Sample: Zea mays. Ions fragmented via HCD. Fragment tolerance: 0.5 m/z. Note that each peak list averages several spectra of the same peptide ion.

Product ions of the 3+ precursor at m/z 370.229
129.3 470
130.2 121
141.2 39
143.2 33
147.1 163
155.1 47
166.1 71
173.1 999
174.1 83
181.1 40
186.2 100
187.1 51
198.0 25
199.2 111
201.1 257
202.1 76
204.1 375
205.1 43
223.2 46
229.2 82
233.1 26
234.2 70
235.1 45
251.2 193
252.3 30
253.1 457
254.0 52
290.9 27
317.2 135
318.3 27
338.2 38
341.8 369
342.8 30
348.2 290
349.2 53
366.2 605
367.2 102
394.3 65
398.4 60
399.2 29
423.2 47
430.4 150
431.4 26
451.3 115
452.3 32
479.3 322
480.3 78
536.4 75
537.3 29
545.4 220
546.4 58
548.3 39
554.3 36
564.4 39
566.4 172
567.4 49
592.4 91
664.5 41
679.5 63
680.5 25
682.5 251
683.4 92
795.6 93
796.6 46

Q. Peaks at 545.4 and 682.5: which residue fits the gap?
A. The gap is 137.1, which matches histidine (H), residue mass 137.1.

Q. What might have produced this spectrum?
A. LSIIHDLLGK (prob. 99%)

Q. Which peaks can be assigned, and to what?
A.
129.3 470 none
130.2 121 none
141.2 39 none
143.2 33 none
147.1 163 y1
155.1 47 none
166.1 71 none
173.1 999 a2
174.1 83 none
181.1 40 none
186.2 100 y2-H2O
187.1 51 none
198.0 25 none
199.2 111 none
201.1 257 b2
202.1 76 none
204.1 375 y2
205.1 43 none
223.2 46 none
229.2 82 none
233.1 26 none
234.2 70 none
235.1 45 none
251.2 193 none
252.3 30 none
253.1 457 none
254.0 52 none
290.9 27 none
317.2 135 y3
318.3 27 none
338.2 38 none
341.8 369 y6++
342.8 30 none
348.2 290 none
349.2 53 none
366.2 605 none
367.2 102 none
394.3 65 none
398.4 60 y7++
399.2 29 none
423.2 47 none
430.4 150 y4
431.4 26 y4 isotope
451.3 115 none
452.3 32 none
479.3 322 none
480.3 78 none
536.4 75 none
537.3 29 none
545.4 220 y5
546.4 58 none
548.3 39 none
554.3 36 none
564.4 39 b5
566.4 172 none
567.4 49 none
592.4 91 none
664.5 41 y6-H2O
679.5 63 b6
680.5 25 b6 isotope
682.5 251 y6
683.4 92 y6 isotope
795.6 93 y7
796.6 46 y7 isotope

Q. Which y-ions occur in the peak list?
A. y1, y2, y3, y4, y5, y6 and y7.